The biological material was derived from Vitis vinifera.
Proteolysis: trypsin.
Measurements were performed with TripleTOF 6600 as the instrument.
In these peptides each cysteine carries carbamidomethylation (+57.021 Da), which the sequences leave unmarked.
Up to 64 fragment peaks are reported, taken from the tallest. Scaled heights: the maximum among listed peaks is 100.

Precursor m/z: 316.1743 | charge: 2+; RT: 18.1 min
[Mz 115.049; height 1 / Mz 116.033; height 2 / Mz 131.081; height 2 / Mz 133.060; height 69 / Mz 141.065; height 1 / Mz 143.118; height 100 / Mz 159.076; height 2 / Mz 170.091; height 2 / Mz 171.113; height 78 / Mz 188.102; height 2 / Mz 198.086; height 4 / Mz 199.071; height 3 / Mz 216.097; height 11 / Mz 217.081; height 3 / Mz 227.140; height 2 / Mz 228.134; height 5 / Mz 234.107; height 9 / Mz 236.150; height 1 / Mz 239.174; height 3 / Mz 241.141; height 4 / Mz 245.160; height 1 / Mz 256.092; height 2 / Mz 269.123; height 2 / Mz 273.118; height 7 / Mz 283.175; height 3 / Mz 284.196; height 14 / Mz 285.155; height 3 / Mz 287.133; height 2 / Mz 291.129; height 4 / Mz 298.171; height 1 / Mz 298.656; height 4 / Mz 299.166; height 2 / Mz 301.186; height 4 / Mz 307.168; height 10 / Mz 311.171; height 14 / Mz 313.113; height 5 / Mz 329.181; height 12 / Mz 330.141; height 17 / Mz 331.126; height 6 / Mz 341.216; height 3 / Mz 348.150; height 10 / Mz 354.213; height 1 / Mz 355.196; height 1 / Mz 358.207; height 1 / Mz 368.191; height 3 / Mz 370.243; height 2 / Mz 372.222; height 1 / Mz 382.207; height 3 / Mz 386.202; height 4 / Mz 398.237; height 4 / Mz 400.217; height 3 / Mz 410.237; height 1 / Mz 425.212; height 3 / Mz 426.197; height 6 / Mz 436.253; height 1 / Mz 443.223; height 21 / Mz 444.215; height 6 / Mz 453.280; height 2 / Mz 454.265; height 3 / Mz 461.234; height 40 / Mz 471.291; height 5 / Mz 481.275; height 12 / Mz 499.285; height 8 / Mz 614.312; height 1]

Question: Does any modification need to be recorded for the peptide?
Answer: Modifications to report: none.

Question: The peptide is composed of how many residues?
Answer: The peptide has 7 residues.

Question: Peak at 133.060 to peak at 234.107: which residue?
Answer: The two peaks differ by 101.047; this matches threonine (T), residue mass 101.048.

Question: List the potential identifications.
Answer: {"AVLGGTN": 0.99}

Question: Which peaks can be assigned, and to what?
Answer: y1 = 133.060; y2 = 234.107; y3 = 291.129; y4 = 348.150; y5 = 461.234; b2 = 171.113; b3 = 284.196; b4 = 341.216; b5 = 398.237; b6 = 499.285; y1-H2O = 115.049; y1-NH3 = 116.033; y2-H2O = 216.097; y2-NH3 = 217.081; y3-H2O = 273.118; y4-H2O = 330.141; y4-NH3 = 331.126; y5-H2O = 443.223; b6-H2O = 481.275; a2 = 143.118; a5 = 370.243; a6 = 471.291; precursor-H2O++ = 307.168; internal GT-CO = 131.081; internal GT-H2O = 141.065; internal GT = 159.076; internal LGG = 228.134; internal LGGT = 329.181

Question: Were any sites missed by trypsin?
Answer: No missed cleavages.

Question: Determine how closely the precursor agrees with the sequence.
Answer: With a calculated m/z of 316.1741, the error comes to +0.6 ppm.

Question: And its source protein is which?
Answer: Germin-like protein (VitviT2T_016286, A0ABY9CT89), residues 252 to 258; number of other genes with the same peptide: 3.